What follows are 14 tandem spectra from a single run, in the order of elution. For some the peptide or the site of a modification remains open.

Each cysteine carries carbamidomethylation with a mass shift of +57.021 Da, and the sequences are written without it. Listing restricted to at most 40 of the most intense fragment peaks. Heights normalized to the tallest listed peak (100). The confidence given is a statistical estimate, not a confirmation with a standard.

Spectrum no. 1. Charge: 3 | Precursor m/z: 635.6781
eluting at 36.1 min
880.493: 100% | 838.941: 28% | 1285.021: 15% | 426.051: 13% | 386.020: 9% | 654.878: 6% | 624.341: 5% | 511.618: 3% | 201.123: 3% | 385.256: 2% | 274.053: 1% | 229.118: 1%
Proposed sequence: VESGPQADIKPGNNLPLR (0.60); something unlisted (0.40)
What each peak is: y3 (385.256), y8 (880.493), y16^2 (838.941), b2 (229.118), a2 (201.123)

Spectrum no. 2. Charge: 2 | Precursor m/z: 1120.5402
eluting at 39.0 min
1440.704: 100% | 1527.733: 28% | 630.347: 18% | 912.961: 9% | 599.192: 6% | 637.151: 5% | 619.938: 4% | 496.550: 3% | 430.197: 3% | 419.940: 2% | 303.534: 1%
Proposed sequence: AADSAPSLSPGDGADAVGAPLGESK (0.60); something unlisted (0.40)
What each peak is: y6 (630.347), y16 (1440.704), y17 (1527.733), y20^2 (912.961)

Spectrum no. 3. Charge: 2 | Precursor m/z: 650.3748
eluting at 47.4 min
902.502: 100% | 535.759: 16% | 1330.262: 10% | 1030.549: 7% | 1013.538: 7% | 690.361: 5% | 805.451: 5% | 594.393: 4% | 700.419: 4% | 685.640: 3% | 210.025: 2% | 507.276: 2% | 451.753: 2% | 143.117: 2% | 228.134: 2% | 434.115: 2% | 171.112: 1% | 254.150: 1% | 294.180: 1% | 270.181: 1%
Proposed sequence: AVVQPIAFGLER (0.90)
Mods: none
Calculated monoisotopic mass: 1298.7347 Da
Precursor error: +0.3 ppm
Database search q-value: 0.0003
From protein: Beta-galactosidase (lacZ, A0AAI9EJP6)
Location: 589-600
Order not fixed by the main ion series: A1-V2, I6-R12
What each peak is: y7 (805.451), y8 (902.502), y8^2 (451.753), y9 (1030.549), b2 (171.112), b3 (270.181), y9-NH3 (1013.538), y9-NH3^2 (507.276), a2 (143.117), int VQ (228.134)

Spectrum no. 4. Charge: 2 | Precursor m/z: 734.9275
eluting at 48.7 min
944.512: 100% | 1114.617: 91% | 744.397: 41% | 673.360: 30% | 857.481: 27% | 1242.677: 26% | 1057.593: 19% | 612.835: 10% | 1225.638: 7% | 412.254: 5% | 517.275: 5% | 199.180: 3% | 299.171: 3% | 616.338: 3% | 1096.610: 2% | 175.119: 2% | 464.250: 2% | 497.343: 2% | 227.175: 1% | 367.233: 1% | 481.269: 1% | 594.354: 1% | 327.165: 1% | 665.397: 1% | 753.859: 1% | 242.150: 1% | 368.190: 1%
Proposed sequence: LIQGLSLAGVQVDR (0.99)
Mods: none
Calculated monoisotopic mass: 1467.8409 Da
Precursor error: -0.3 ppm
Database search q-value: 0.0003
From protein: Large ribosomal subunit protein bL20 (rplT, A0AAI9EKU4)
Location: 79-92
Order not fixed by the main ion series: Q11-D13
What each peak is: y1 (175.119), y4 (517.275), y5 (616.338), y6 (673.360), y7 (744.397), y8 (857.481), y9 (944.512), y10 (1057.593), y11 (1114.617), y12 (1242.677), b2 (227.175), b4 (412.254), y9-NH3^2 (464.250), y11-H2O (1096.610), y12-H2O^2 (612.835), b6-H2O (594.354), a2 (199.180), int IQ (242.150), int IQG (299.171)

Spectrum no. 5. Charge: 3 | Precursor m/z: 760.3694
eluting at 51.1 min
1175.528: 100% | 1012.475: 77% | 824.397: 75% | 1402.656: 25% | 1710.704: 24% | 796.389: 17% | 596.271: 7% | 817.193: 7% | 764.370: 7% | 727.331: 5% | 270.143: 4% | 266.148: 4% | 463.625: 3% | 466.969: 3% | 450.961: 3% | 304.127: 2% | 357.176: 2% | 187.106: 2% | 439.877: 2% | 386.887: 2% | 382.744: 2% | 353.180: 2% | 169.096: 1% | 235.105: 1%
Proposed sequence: FSSLVDDLGAVYSTPQETGHR (0.90)
Mods: none
Calculated monoisotopic mass: 2278.0866 Da
Precursor error: -0.1 ppm
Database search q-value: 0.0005
From protein: Beta-galactosidase (lacZ, A0AAI9EJP6)
Location: 905-925
Order not fixed by the main ion series: F1-S2, S3-L8, G9-V11, S13-T14, Q16-R21
What each peak is: y6 (727.331), y7 (824.397), y9 (1012.475), y10 (1175.528), y13 (1402.656), b2 (235.105), b3-H2O (304.127), int DLGA (357.176)

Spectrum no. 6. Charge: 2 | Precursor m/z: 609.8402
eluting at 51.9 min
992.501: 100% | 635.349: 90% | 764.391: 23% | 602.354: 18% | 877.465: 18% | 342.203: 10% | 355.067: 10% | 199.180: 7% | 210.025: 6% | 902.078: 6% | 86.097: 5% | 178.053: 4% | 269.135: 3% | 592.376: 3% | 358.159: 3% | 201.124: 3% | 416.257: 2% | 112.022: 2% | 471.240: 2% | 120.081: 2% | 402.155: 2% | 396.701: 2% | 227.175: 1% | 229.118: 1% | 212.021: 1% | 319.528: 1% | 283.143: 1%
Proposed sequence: LLDLEPYLSR (0.90)
Mods: none
Calculated monoisotopic mass: 1217.6656 Da
Precursor error: +0.2 ppm
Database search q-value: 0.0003
From protein: Sugar ABC transporter, ATP-binding protein (CMN_02437, A0AAI9EK12)
Location: 122-131
Order not fixed by the main ion series: P6-R10
What each peak is: y5 (635.349), y6 (764.391), y8 (992.501), b2 (227.175), b3 (342.203), a2 (199.180), int LS (201.124), int LD (229.118), int DLE (358.159), int LDLE (471.240), imm. L/I (86.097)

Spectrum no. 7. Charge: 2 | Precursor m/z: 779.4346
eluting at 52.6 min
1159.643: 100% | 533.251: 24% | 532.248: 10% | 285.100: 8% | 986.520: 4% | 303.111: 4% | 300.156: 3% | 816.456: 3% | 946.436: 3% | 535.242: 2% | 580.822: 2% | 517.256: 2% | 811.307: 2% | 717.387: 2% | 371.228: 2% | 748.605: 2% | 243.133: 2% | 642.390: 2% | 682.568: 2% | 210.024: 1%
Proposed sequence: LEGVPFVVQEATIR (0.90)
Mods: none
Calculated monoisotopic mass: 1556.8562 Da
Precursor error: -1.0 ppm
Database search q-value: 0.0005
From protein: non-specific serine/threonine protein kinase (pknE, A0AAI8ZIU4)
Location: 459-472
Order not fixed by the main ion series: L1-E2, P5-V7, Q9-R14
What each peak is: y6 (717.387), y7 (816.456), y10 (1159.643), b2 (243.133), b3 (300.156)

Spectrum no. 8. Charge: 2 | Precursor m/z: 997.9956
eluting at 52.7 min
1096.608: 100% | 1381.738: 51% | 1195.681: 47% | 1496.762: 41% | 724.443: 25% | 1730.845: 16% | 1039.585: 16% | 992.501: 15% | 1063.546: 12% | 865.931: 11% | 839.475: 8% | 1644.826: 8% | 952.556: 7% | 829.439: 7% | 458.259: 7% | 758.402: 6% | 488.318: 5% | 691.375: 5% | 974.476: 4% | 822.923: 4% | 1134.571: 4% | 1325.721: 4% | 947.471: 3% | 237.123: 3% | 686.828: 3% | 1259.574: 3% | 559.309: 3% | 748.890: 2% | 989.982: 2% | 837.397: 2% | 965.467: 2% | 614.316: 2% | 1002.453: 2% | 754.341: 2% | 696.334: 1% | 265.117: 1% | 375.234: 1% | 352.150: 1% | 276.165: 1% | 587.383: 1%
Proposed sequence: TYSFDGEVGSLDHVLVTR (0.99)
Mods: none
Calculated monoisotopic mass: 1993.9745 Da
Precursor error: +1.1 ppm
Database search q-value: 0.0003
From protein: Extracellular nuclease (CMN_00751, A0AAI9EJP9)
Location: 550-567
Order not fixed by the main ion series: G6-E7, T17-R18
What each peak is: y2 (276.165), y3 (375.234), y4 (488.318), y5 (587.383), y6 (724.443), y7 (839.475), y8 (952.556), y9 (1039.585), y10 (1096.608), y11 (1195.681), y13 (1381.738), y13^2 (691.375), y14 (1496.762), y14^2 (748.890), y16 (1730.845), y16^2 (865.931), y17^2 (947.471), b2 (265.117), b3 (352.150), b14^2 (754.341), a2 (237.123)

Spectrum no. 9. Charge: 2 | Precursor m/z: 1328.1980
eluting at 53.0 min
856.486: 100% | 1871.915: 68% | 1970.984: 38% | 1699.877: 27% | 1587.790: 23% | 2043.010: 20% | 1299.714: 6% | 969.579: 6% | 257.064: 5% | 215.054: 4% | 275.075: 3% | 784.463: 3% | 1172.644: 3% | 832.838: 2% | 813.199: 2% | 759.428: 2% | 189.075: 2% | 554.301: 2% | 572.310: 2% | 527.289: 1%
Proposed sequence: LGSSGVLAVGDLGDDATSALPPSTTVVR (0.90)
Mods: none
Calculated monoisotopic mass: 2654.3763 Da
Precursor error: +1.9 ppm
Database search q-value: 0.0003
From protein: Conserved secreted protein (CMN_01383, A0AAI9EK56)
Location: 116-143
Order not fixed by the main ion series: L1-A8, G10-D11, L12-D15, A16-A19, P22-R28
What each peak is: y7 (759.428), y8 (856.486), y9 (969.579), y13 (1299.714), y17 (1699.877), y19 (1871.915), y20 (1970.984), b9 (784.463)

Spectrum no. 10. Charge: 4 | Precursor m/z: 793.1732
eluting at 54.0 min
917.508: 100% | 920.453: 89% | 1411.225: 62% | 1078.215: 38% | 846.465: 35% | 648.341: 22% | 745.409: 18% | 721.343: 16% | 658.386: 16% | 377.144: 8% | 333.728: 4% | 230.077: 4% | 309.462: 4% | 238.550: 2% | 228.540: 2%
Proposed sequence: VTPAVAGSALAVQVTATASDGQTGVATSPTITAR (0.60); something unlisted (0.40)
What each peak is: y6 (658.386), y7 (745.409), y8 (846.465), y9 (917.508)

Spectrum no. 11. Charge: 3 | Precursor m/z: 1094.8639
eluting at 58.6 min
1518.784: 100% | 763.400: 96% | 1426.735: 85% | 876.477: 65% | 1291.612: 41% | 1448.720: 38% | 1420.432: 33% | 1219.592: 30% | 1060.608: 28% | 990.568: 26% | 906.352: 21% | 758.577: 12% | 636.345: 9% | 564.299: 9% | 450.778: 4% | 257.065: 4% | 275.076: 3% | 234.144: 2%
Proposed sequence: DSGDTTTDIASQSATSLIADGNTAIIGAASSGVSK (0.60); something unlisted (0.40)
What each peak is: y2 (234.144), y6 (564.299), y9 (763.400), y10 (876.477), y12 (1060.608), y17 (1518.784), b9 (906.352)

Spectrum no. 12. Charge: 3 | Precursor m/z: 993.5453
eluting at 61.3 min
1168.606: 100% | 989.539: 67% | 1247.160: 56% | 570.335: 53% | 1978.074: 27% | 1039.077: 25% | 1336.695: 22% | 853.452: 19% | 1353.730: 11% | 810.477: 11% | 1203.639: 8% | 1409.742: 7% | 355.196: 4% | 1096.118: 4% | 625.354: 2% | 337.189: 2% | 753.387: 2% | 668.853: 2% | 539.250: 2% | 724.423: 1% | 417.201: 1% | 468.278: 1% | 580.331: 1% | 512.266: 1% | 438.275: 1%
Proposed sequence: ALTSISSELVPLLTAEGKPAFPADPAVQR (0.90)
Mods: none
Calculated monoisotopic mass: 2977.6124 Da
Precursor error: +0.5 ppm
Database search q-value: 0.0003
From protein: Secreted 5'-nucleotidase (CMN_01095, A0AAI8ZHI1)
Location: 308-336
Order not fixed by the main ion series: A1-I5, S7-L9, P11-E16, G17-K18, P19-F21, P22-D24, P25-R29
What each peak is: y5 (570.335), y8 (853.452), y11 (1168.606), y13 (1353.730), y19 (1978.074), y19^2 (989.539), y20^2 (1039.077), y23^2 (1203.639), y24^2 (1247.160), y13-NH3 (1336.695), y13-NH3^2 (668.853), b4-H2O (355.196), b5-H2O (468.278), int PLLTAE (625.354)

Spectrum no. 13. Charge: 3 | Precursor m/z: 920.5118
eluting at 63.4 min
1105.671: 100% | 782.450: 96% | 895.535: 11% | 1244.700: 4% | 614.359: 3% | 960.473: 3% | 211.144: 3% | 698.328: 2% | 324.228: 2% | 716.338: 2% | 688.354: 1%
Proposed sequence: LDVTDATPIITLGEGGTPLIPAPALSAR (0.60); something unlisted (0.40)
What each peak is: y6 (614.359), y8 (782.450), y9 (895.535), y11 (1105.671), b7 (716.338), b7-H2O (698.328), int PI (211.144), int PII (324.228)

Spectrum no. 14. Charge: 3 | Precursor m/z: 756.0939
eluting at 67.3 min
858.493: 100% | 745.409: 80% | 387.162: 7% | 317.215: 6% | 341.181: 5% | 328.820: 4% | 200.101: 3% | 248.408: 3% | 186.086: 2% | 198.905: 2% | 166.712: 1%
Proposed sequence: AQLQDIAILTGGQVIAEEVGLK (0.60); something unlisted (0.40)
What each peak is: y3 (317.215), y7 (745.409), y8 (858.493), b2 (200.101), int GQ (186.086)

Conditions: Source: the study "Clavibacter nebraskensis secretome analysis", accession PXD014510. The sample under study is from Clavibacter nebraskensis NCPPB 2581. Secretomes of a highly aggressive and a weakly aggressive Clavibacter nebraskensis strain were compared after growth in host (corn) and non-host (tomato) xylem sap. The design crosses two strains with two xylem sap media, with biological replicates, analysed by bottom-up proteomics. Sample details: material: bacterial secretome; strain: DOAB232 (weakly aggressive); medium: tomato xylem sap (non-host). For digestion, trypsin was used. MS used: Q Exactive.